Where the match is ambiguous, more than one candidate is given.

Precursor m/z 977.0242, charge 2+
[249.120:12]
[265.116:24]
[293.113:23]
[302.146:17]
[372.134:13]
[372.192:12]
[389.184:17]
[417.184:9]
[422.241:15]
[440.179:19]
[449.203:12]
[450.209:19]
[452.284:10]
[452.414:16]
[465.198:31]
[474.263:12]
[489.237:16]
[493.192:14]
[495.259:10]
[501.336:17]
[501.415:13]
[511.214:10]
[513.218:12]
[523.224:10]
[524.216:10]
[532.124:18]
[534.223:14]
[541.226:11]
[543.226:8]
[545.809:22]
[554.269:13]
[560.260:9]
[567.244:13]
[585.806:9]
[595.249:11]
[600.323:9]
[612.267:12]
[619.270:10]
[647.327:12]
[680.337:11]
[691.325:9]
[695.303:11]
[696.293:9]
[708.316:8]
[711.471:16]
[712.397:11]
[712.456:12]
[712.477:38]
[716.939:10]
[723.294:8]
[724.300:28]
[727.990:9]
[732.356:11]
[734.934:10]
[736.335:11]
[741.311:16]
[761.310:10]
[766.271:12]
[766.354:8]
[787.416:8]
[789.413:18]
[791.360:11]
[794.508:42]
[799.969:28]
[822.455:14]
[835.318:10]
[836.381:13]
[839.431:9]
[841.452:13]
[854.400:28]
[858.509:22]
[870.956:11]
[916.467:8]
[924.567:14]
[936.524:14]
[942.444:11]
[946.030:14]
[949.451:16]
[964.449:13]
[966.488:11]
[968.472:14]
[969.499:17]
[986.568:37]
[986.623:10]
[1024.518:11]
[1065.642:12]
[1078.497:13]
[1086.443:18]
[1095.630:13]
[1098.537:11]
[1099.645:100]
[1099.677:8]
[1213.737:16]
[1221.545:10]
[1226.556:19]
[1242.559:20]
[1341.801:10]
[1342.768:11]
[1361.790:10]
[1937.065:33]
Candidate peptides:
- YEFATEILQM(ox)PIQLLK: 0.99
PTMs: oxidation on M10; Mass error: +0.5 ppm; Explained intensity: 33%; Backbone bonds with an ion: 10 of 15; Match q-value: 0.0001
Fragment matches: 265.116 a(2) | 293.113 b(2) | 389.184 internal LQM(ox) | 440.179 b(3) | 449.203 internal EFAT | 452.284 internal PIQL | 501.336 y(4) | 511.214 b(4) | 612.267 b(5) | 711.471 y(6) | 723.294 b(6)-H2O | 741.311 b(6) | 794.508 y(7)-CH4SO | 822.455 y(14)-NH3++ | 836.381 b(7)-H2O | 854.400 b(7) | 858.509 y(7) | 949.451 b(8)-H2O | 986.568 y(8) | 1078.497 b(9)-NH3 | 1099.645 y(9) | 1242.559 b(10) | 1341.801 y(11)

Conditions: Proteolysis was carried out with trypsin. The spectra were recorded on timsTOF Pro.